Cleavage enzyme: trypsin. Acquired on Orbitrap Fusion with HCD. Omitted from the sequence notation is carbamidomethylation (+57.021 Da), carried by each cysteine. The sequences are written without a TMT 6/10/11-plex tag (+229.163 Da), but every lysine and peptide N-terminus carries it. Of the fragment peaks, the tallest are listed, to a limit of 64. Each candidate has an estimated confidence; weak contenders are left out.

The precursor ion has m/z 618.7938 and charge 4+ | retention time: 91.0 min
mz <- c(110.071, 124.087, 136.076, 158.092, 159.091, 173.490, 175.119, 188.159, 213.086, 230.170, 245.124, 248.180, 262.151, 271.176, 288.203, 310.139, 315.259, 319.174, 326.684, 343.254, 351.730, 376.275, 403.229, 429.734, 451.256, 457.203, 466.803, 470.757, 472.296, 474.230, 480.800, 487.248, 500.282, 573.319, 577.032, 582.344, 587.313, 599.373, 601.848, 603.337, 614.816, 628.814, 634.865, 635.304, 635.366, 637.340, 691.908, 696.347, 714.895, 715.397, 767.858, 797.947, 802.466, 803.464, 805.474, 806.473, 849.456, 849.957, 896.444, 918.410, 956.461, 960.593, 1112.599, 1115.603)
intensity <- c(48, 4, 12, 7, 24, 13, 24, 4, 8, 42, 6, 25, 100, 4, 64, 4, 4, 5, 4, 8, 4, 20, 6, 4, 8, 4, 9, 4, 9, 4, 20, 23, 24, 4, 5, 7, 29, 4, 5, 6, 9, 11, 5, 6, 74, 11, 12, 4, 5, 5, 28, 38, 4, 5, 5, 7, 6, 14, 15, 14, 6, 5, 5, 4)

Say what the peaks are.
288.203: y2, 110.071: imm(H), 230.170: intact tag, 767.858: b10++, 500.282: y4, 175.119: y1, 159.091: imm(W), 487.248: b6++, 918.410: b12++, 136.076: imm(Y), 628.814: b8++, 637.340: y5, 158.092: y1-NH3, 956.461: b6-NH3, 403.229: y3, 319.174: y5++, 271.176: y2-NH3, 429.734: b5++, 573.319: b3

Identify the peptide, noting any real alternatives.
* SQQERDPWYDWDHPDLR (confidence 99%)
Another precursor seems to contribute: LEMKPPDIPDSR [z=3] - 262.151: y2, 472.296: b2, 474.230: y4, 587.313: y5, 603.337: b3, 896.444: y8, 960.593: b4